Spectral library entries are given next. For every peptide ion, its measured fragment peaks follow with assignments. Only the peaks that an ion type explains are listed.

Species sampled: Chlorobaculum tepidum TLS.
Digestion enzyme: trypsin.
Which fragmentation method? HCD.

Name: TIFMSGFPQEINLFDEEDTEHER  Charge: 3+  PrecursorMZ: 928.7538
187.144   100.0 <a2>, 215.139   54.3 <b2>, 355.161   51.4 <internal-PQE>, 362.208   20.7 <b3>, 441.218   13.3 <y3>,
468.246   14.3 <internal-PQEI>, 671.311   26.4 <y5>, 915.381   11.2 <y7>, 1000.943   10.7 <y16^2>, 1044.422   30.4 <y8>,
1159.447   30.0 <y9>, 1306.516   35.9 <y10>, 1533.641   39.5 <y12>, 1775.760   15.1 <y14>
Chance of being right: 0.99

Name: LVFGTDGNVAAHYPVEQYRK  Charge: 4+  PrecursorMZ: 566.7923
185.165   77.1 <a2>, 213.159   31.3 <b2>, 280.140   9.4 <internal-AAH>, 443.204   6.5 <internal-AAHY>, 460.253   17.2 <y7^2>,
541.784   10.7 <y8^2>, 594.336   8.6 <y4>, 610.316   13.5 <y9^2>, 645.831   6.4 <y10^2>, 681.351   20.4 <y11^2>,
723.379   8.5 <y5>, 730.885   8.1 <y12^2>, 816.418   20.0 <y14^2>, 873.931   18.6 <y15^2>, 919.498   100.0 <y7>,
924.451   15.3 <y16^2>, 952.966   29.0 <y17^2>, 1082.562   32.3 <y8>, 1219.622   18.9 <y9>, 1290.657   13.2 <y10>,
1361.688   10.5 <y11>
Chance of being right: 0.99

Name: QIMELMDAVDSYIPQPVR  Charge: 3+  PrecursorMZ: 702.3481
183.149   2.4 <internal-IP-28>, 187.071   2.4 <internal-DA>, 187.107   2.1 <internal-VD-28>, 197.128   7.3 <internal-PV>, 198.123   2.8 <internal-PQ-28>,
203.066   2.2 <internal-DS>, 211.144   1.8 <internal-IP>, 214.155   6.4 <a2>, 215.102   3.1 <internal-VD>, 215.139   3.2 <internal-EL-28>,
223.107   2.1 <internal-SY-28>, 226.118   11.8 <internal-PQ>, 242.150   4.6 <b2>, 243.133   2.2 <internal-EL>, 247.075   2.7 <internal-MD>,
251.102   2.1 <internal-SY>, 257.160   1.8 <y2-17>, 261.090   6.8 <internal-ME>, 286.139   3.4 <internal-DAV>, 298.679   11.2 <y5^2>,
318.113   1.8 <internal-MDA>, 354.213   9.9 <y3-17>, 356.165   1.9 <b3-17>, 371.240   18.2 <y3>, 373.190   1.9 <b3>,
374.175   4.5 <internal-IME>, 484.221   2.6 <b4-18>, 485.207   4.3 <b4-17>, 499.297   2.4 <y4>, 502.233   4.0 <b4>,
579.323   3.9 <y5-17>, 596.351   100.0 <y5>, 597.303   3.4 <b5-18>, 598.293   3.4 <b5-17>, 615.316   6.1 <b5>,
709.436   12.7 <y6>, 843.374   5.6 <b7-18>, 861.384   8.8 <b7>, 872.498   7.6 <y7>, 914.408   5.0 <b8-18>,
932.420   11.0 <b8>, 959.530   10.5 <y8>, 1031.490   2.7 <b9>, 1074.556   14.7 <y9>, 1215.532   2.2 <b11-18>
Chance of being right: 0.90